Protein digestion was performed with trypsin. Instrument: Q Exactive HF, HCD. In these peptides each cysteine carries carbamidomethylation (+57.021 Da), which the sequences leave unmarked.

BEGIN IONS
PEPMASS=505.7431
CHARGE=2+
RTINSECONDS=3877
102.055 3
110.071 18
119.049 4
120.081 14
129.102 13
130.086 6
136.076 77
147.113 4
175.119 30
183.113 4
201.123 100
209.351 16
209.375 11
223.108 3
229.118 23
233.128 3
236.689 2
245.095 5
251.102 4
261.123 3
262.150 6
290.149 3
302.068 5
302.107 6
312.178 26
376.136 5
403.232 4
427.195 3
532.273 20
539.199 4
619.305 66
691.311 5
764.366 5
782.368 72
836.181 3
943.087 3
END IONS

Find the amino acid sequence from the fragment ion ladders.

The precursor ion (m/z 505.7431, charge 2+) has a neutral mass of 1009.472 Da.

y ladder from the C-terminus, baseline water + proton = 19.018:
y1 175.119: +156.101 = R
y2 290.149: +115.030 = D
y3 403.232: +113.083 = L/I
y4 532.273: +129.041 = E
y5 619.305: +87.032 = S
y6 782.368: +163.063 = Y
From the final y ion to the full peptide (MH+): 228.11 = maybe D + L/I, or E + V, or M + P; order not shown

Combined: [228.11 Da]YSELDR. These steps give only the mass of each gap. L = Leu or Ile.

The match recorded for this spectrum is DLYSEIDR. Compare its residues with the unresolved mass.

228.11: DL, 228.111 by calculation
Whole peptide: calculated 1009.472 Da, measured 1009.472.

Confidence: confident, 99%
What each peak is: 201.123: a2 | 136.076: Imm-Y | 782.368: y6 | 619.305: y5 | 175.119: y1 | 229.118: b2 | 532.273: y4 | 403.232: y3 | 251.102: int YS | 290.149: y2 | 102.055: Imm-E | 223.108: int YS-CO